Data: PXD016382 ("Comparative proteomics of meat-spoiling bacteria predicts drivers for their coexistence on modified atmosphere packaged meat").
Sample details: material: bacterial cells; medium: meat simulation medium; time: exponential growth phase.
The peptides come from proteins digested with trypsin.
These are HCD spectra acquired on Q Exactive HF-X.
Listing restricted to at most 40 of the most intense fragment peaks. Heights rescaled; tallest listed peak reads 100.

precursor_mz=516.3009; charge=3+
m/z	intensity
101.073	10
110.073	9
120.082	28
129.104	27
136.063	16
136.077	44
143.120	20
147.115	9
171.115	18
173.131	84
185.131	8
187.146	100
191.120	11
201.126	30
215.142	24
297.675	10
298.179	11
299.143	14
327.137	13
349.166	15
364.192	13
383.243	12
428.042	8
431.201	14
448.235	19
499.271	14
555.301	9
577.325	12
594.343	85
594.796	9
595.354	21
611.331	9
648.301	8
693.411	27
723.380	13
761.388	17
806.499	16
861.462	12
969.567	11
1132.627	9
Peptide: TLTVYYIVPNHVK
Confidence: 0.99
Mods: none
Molecular formula: C74H115N17O19
Calculated mass: 1545.8555 Da
Share of listed intensity explained: 71%
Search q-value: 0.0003
Order taken from the database: T1-L2, T3-V4, P9-N10, H11-V12
Assignments:
110.07 Imm-H
129.10 y1-H2O
136.08 Imm-Y
147.12 y1
173.13 int. TV-CO
187.15 a2
201.13 int. TV
215.14 b2
297.68 y5++
298.18 b3-H2O
299.14 int. YY-CO
327.14 int. YY
349.17 int. PNH
364.19 int. TVY
383.24 y3
448.24 int. VPNH
594.34 y5
693.41 y6
723.38 b6-H2O
806.50 y7
969.57 y8
1132.63 y9